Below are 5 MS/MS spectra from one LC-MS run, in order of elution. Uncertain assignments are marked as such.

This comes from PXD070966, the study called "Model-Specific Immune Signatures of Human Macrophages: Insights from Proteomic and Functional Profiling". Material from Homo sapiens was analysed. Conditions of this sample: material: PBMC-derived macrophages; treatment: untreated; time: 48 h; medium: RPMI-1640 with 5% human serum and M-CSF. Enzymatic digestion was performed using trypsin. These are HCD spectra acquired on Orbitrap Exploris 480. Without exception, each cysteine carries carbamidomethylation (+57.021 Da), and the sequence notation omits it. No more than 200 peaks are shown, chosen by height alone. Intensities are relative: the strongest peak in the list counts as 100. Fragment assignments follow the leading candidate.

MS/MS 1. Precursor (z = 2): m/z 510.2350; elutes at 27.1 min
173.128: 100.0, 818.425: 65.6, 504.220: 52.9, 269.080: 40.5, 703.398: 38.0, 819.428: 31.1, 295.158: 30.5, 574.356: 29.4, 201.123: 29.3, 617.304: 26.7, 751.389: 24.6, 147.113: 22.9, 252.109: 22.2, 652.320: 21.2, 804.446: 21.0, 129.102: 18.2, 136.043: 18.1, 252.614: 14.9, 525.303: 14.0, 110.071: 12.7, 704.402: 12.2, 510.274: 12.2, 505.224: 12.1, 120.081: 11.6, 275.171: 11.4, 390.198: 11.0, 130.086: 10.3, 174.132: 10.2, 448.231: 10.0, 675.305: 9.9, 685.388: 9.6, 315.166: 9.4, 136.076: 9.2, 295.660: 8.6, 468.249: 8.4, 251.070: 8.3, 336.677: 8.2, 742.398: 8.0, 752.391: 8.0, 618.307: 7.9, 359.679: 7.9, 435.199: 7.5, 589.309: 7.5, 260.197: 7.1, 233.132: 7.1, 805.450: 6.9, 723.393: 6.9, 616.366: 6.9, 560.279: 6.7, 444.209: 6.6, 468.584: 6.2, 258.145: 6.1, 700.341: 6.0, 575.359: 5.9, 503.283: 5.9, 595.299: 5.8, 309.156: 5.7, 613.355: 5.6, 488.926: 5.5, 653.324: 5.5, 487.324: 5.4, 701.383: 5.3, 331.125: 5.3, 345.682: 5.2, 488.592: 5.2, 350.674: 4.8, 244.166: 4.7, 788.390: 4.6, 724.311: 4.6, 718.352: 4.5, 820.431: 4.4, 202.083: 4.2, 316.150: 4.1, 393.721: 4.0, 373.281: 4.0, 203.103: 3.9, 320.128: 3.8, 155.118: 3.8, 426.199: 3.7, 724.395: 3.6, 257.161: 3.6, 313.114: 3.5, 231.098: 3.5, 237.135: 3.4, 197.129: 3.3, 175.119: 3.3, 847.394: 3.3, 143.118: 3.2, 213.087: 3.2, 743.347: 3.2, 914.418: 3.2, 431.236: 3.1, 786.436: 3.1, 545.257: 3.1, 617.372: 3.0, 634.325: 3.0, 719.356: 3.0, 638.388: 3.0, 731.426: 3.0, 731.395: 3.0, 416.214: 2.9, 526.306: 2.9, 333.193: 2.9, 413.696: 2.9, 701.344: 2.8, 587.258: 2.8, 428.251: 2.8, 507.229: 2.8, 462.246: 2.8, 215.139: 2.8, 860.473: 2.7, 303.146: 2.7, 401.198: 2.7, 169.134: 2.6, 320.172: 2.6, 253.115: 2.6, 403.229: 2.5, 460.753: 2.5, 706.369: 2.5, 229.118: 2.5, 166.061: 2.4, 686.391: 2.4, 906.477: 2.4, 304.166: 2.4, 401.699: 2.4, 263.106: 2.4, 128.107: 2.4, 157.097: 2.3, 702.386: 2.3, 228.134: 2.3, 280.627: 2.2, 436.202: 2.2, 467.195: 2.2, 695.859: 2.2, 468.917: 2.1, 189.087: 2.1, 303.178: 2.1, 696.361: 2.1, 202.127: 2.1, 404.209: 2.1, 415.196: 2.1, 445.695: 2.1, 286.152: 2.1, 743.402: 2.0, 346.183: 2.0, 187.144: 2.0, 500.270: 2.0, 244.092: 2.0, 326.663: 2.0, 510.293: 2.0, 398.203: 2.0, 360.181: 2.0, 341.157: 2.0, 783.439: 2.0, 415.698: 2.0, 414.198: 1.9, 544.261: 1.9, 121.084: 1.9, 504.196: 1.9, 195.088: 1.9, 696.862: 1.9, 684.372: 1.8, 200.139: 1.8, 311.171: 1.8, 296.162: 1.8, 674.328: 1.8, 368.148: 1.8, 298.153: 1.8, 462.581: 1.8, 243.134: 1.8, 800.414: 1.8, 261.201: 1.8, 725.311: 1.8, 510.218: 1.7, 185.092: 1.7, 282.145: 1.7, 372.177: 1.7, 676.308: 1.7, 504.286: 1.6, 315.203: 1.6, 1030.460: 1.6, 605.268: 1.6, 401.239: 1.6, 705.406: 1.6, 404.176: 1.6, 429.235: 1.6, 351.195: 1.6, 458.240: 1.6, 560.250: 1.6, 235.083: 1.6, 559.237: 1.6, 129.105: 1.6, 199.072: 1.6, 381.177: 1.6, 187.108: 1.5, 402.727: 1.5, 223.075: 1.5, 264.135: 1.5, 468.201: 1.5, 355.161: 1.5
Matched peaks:
269.08 y2
368.15 y3
252.11 b2
448.23 b4
595.30 b5
298.15 b5++
652.32 b6
326.66 b6++
751.39 b7
914.42 b8
251.07 y2-H2O
235.08 b2-NH3
723.39 a7
110.07 imm H
120.08 imm F
121.08 imm F isotope
253.12 b2 isotope
653.32 b6 isotope
724.40 a7 isotope
752.39 b7 isotope
Candidates, best first: {"HNPVFGVM(diox)S": 0.90}
PTMs: dioxidation on M8 | Molecular formula: C44H66N12O14S | Monoisotopic mass: 1018.4542 Da | Precursor mass error: +1.2 ppm | Explained intensity: 15% | Residues whose order the peaks leave open: H1-N2, P3-V4

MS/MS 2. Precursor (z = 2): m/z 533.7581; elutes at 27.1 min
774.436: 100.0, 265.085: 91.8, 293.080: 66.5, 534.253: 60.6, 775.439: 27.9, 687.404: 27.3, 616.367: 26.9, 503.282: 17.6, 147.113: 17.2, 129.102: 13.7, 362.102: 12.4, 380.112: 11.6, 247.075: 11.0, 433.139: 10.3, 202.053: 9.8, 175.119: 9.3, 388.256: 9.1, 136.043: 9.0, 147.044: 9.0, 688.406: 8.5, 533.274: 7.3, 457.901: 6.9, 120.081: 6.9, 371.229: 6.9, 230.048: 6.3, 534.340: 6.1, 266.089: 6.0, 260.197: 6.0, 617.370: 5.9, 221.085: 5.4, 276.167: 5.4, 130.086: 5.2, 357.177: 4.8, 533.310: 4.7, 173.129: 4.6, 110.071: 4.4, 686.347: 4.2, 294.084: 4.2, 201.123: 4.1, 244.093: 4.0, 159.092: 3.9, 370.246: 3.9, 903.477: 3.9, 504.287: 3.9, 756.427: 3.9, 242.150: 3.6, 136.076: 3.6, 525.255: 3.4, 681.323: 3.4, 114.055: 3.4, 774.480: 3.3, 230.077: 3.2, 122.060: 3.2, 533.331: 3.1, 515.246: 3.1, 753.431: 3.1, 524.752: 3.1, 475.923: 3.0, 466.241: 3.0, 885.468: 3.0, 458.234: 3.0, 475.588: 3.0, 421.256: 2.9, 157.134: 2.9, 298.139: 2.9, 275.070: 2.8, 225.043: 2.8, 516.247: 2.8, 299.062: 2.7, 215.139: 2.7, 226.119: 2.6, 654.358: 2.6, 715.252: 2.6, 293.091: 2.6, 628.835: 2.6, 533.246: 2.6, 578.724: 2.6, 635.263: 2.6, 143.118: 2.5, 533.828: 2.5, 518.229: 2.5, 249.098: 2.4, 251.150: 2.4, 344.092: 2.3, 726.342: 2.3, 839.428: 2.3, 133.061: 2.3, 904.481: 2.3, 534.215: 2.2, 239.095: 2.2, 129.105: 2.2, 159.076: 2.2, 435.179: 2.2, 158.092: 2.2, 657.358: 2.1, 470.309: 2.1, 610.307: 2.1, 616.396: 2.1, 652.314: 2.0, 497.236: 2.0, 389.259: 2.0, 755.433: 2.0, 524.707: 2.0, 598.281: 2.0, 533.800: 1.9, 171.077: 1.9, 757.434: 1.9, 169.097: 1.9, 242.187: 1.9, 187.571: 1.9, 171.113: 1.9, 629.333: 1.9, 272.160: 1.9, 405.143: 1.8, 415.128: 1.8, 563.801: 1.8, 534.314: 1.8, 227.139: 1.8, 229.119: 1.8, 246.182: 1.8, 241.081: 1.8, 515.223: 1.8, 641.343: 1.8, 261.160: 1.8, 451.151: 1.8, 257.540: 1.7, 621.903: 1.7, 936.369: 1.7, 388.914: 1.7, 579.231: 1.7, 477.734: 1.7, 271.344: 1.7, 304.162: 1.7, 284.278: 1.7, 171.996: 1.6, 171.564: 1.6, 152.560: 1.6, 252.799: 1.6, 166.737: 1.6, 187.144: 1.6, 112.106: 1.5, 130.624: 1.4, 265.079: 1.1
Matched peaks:
147.11 y1
260.20 y2
388.26 y3
503.28 y4
616.37 y5
687.40 y6
774.44 y7
903.48 y8
293.08 b2
380.11 b3
451.15 b4
129.10 y1-H2O
130.09 y1-NH3
242.19 y2-H2O
370.25 y3-H2O
371.23 y3-NH3
756.43 y7-H2O
885.47 y8-H2O
275.07 b2-H2O
362.10 b3-H2O
433.14 b4-H2O
136.04 a1
265.09 a2
524.75 p-H2O++
159.08 internal SA
201.12 internal LD-CO
229.12 internal LD
242.15 internal QL
244.09 internal DQ
272.16 internal SAL
357.18 internal LDQ
266.09 a2 isotope
294.08 b2 isotope
389.26 y3 isotope
504.29 y4 isotope
525.26 p-H2O++ isotope
617.37 y5 isotope
688.41 y6 isotope
757.43 y7-H2O isotope
775.44 y7 isotope
904.48 y8 isotope
Candidates, best first: {"M(diox)ESALDQLK": 0.90}
PTMs: dioxidation on M1 | Molecular formula: C43H75N11O18S | Monoisotopic mass: 1065.5012 Da | Precursor mass error: +0.4 ppm | Explained intensity: 60% | Taxon: Homo sapiens | Residues whose order the peaks leave open: none

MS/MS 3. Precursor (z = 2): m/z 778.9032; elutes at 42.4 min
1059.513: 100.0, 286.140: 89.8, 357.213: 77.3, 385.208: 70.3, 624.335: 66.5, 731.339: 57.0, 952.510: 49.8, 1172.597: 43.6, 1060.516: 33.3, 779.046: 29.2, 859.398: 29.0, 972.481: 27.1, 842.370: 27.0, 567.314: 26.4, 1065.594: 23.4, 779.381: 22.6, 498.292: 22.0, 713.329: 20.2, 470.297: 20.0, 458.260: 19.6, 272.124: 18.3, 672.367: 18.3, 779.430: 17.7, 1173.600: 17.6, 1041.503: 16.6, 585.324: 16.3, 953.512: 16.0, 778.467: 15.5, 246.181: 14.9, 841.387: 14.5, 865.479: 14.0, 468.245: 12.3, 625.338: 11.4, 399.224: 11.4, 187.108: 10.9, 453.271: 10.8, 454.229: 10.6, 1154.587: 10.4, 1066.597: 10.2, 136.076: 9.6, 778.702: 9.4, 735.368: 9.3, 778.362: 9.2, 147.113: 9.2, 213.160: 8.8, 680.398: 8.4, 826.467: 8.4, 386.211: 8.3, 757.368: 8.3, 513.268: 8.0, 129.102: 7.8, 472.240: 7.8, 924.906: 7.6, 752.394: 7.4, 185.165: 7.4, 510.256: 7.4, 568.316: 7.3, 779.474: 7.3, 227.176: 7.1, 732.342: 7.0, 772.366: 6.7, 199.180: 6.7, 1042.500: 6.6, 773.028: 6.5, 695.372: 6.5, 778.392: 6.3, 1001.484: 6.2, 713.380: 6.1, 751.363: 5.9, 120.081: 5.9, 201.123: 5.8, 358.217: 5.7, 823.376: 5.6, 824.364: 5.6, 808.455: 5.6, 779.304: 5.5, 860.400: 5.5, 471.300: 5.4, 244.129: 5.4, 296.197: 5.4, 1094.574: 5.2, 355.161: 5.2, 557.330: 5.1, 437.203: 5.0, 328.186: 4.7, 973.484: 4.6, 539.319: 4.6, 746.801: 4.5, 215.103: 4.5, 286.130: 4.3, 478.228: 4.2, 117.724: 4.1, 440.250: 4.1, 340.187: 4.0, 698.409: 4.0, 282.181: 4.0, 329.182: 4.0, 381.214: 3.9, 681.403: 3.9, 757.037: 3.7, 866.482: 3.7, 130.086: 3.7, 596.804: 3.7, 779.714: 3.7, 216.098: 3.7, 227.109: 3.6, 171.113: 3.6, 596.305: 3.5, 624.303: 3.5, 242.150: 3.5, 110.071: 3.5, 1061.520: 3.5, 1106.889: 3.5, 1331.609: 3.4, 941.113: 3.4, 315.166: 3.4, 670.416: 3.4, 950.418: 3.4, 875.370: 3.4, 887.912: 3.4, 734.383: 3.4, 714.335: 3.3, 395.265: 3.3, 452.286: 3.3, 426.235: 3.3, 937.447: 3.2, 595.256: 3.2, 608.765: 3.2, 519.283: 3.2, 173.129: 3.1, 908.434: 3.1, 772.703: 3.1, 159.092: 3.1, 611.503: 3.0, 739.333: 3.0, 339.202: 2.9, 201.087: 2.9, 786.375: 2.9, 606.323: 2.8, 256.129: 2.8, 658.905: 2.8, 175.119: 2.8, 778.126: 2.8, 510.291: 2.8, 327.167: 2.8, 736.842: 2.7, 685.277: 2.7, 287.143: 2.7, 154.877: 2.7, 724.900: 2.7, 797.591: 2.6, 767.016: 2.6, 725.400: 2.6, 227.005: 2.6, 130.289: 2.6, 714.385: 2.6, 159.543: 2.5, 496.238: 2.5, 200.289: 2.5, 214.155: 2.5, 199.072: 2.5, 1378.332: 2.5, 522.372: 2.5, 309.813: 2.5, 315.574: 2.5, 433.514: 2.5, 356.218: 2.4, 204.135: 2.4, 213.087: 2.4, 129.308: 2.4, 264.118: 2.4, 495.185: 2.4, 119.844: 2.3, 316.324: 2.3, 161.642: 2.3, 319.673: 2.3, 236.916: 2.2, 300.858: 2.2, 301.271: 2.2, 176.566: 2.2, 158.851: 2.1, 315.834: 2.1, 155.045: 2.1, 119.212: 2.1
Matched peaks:
147.11 y1
246.18 y2
458.26 y4
731.34 y6
859.40 y7
972.48 y8
1059.51 y9
1172.60 y10
171.11 b2
286.14 b3
385.21 b4
498.29 b5
585.32 b6
698.41 b7
826.47 b8
129.10 y1-H2O
130.09 y1-NH3
440.25 y4-H2O
713.33 y6-H2O
841.39 y7-H2O
842.37 y7-NH3
478.23 y8-NH3++
1041.50 y9-H2O
1154.59 y10-H2O
567.31 b6-H2O
680.40 b7-H2O
808.46 b8-H2O
357.21 a4
470.30 a5
557.33 a6
670.42 a7
173.13 internal IS-CO
185.17 internal VI-CO
187.11 internal DV-CO
201.12 internal IS
213.09 internal PD
213.16 internal VI
214.16 internal IQ-CO
215.10 internal DV
242.15 internal IQ
272.12 internal GDV
328.19 internal DVI
329.18 internal SIQ
287.14 b3 isotope
358.22 a4 isotope
386.21 b4 isotope
471.30 a5 isotope
568.32 b6-H2O isotope
681.40 b7-H2O isotope
714.34 y6-H2O isotope
732.34 y6 isotope
860.40 y7 isotope
973.48 y8 isotope
1042.50 y9-H2O isotope
1060.52 y9 isotope
1061.52 y9 2nd isotope
1173.60 y10 isotope
Candidates, best first: {"LGDVISIQP(ox)CPDVK": 0.75}

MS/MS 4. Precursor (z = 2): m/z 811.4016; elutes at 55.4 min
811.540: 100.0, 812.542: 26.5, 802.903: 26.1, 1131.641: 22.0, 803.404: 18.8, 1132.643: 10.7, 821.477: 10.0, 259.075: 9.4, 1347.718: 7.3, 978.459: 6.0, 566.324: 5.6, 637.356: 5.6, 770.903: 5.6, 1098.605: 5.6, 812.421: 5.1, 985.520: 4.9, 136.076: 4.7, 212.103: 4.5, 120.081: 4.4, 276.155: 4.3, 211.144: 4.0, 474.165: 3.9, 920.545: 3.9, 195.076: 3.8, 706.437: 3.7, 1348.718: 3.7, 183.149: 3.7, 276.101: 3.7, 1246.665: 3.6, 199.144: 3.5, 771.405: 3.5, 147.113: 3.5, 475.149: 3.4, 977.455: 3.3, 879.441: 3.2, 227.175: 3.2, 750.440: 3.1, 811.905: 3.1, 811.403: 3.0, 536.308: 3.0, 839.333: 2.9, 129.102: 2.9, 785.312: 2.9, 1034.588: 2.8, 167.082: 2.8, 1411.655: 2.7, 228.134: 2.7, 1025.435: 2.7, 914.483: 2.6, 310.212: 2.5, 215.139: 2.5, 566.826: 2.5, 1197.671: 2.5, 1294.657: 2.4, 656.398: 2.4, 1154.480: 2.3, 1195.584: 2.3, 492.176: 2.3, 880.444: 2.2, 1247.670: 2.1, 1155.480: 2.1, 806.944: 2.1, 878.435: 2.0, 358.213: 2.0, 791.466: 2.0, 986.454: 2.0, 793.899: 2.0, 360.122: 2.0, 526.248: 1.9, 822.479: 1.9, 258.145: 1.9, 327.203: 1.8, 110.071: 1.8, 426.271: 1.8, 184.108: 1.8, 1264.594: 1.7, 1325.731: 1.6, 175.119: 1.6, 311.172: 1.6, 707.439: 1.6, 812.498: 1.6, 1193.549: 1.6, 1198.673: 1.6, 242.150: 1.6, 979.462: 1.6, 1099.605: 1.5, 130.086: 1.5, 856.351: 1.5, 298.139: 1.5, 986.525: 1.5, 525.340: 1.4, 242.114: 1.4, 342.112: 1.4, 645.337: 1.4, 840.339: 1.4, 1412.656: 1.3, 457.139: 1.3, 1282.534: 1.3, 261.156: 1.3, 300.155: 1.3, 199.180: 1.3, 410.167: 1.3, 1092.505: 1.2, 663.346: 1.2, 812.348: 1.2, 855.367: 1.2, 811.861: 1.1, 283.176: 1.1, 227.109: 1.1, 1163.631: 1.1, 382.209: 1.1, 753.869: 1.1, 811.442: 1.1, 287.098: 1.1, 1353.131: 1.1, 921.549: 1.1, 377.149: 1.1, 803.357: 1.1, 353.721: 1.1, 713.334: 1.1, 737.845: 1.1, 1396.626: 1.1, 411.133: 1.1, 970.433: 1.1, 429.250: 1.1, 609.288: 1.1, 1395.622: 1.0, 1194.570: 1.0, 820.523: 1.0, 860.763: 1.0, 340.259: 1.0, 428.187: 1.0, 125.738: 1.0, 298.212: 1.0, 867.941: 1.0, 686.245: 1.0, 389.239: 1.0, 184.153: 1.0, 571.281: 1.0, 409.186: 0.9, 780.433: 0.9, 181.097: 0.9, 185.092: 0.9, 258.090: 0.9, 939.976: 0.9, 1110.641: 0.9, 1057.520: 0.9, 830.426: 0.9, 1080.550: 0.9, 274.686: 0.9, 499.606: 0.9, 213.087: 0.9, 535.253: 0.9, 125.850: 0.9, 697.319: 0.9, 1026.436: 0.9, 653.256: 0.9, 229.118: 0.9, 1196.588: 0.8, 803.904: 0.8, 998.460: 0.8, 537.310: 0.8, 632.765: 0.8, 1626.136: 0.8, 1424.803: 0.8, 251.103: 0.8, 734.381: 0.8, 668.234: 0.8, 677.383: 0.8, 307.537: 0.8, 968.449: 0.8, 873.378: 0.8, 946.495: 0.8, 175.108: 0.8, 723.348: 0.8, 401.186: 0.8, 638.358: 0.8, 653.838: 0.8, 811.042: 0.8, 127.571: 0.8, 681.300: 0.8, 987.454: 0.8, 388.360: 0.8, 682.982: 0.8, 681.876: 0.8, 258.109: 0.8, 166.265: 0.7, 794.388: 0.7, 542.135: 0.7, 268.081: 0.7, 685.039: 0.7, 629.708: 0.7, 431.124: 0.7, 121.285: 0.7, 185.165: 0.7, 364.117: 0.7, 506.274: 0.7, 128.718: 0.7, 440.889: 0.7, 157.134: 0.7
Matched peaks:
147.11 y1
276.16 y2
977.46 y8
211.14 b2
358.21 b3
429.25 b4
129.10 y1-H2O
130.09 y1-NH3
258.15 y2-H2O
697.32 y12-NH3++
986.45 b9-NH3
183.15 a2
120.08 imm F
184.15 a2 isotope
978.46 y8 isotope
979.46 y8 2nd isotope
987.45 b9-NH3 isotope
Candidates, best first: {"PLFATNPFDQDVEK as its M+1 isotope": 0.80}

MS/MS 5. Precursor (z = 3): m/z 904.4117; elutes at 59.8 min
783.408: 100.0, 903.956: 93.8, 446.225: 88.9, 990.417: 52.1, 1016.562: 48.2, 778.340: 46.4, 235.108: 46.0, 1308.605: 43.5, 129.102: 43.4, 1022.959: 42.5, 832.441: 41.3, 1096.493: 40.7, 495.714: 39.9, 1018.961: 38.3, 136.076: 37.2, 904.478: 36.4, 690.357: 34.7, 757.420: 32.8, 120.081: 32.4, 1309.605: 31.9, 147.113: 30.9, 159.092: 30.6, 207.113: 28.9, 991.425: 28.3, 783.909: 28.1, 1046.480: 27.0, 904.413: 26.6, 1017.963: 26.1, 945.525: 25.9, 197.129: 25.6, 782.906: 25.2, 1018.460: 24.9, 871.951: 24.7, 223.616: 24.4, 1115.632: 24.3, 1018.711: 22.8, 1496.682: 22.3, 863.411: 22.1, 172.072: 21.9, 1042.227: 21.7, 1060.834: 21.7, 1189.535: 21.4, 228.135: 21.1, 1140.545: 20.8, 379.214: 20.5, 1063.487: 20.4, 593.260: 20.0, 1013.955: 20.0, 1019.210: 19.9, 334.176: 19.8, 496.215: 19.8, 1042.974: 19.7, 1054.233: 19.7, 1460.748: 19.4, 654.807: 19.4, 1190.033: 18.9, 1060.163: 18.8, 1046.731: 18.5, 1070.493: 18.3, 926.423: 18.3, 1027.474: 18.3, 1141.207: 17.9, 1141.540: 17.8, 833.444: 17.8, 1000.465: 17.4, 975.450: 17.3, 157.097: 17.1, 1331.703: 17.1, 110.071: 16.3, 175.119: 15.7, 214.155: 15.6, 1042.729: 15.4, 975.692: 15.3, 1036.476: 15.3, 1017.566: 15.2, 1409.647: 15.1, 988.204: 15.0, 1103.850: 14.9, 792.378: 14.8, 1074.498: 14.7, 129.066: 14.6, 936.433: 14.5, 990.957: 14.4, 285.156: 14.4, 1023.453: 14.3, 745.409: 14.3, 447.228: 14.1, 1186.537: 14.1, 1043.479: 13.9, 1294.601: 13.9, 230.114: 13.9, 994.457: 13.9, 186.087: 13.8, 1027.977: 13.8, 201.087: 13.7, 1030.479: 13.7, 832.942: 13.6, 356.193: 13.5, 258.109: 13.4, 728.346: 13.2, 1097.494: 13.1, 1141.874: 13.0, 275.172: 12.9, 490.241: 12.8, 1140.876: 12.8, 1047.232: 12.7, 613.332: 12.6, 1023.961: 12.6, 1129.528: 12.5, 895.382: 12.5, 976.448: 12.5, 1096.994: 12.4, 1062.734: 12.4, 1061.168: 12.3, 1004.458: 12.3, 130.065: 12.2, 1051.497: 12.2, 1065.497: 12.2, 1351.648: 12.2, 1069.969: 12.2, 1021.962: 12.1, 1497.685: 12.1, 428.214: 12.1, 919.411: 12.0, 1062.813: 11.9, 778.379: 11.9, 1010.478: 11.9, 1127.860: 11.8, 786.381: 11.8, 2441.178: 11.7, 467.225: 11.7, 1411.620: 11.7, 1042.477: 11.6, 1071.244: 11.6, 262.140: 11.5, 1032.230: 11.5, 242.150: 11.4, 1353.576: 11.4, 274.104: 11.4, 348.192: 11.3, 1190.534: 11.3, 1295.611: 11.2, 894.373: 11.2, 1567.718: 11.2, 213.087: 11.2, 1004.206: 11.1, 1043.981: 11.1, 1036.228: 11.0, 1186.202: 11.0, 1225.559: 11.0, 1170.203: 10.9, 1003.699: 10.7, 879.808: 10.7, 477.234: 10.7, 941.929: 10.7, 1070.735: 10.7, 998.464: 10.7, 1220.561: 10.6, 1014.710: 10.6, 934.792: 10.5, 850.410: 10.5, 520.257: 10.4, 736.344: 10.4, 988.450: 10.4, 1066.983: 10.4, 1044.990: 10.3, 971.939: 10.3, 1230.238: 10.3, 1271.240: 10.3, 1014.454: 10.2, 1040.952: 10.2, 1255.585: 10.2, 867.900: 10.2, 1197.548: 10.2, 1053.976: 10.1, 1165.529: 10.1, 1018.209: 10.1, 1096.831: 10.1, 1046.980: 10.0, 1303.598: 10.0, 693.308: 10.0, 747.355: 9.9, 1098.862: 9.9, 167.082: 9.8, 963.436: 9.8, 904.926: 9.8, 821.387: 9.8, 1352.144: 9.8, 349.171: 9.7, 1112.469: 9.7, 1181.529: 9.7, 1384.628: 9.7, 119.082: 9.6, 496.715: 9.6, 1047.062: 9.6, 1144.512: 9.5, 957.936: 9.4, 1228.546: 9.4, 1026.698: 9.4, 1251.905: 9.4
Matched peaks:
147.11 y1
1308.61 y10
654.81 y10++
1409.65 y11
1496.68 y12
1567.72 y13
994.46 y17++
1022.96 y18++
1096.49 y19++
1189.54 y20++
235.11 b2
334.18 b3
520.26 b4
1144.51 b10
129.10 y1-H2O
1013.96 y18-H2O++
1197.55 b11-H2O
207.11 a2
904.41 p+++
110.07 imm H
120.08 imm F
136.08 imm Y
159.09 imm W
1014.45 y18-H2O++ isotope
1023.45 y18++ isotope
1023.96 y18++ 2nd isotope
1096.99 y19++ isotope
1097.49 y19++ 2nd isotope
1190.03 y20++ isotope
1190.53 y20++ 2nd isotope
1309.61 y10 isotope
1497.69 y12 isotope
Candidates, best first: {"YAVWFGGSM(diox)LASTPEFYQVCHTK": 0.40}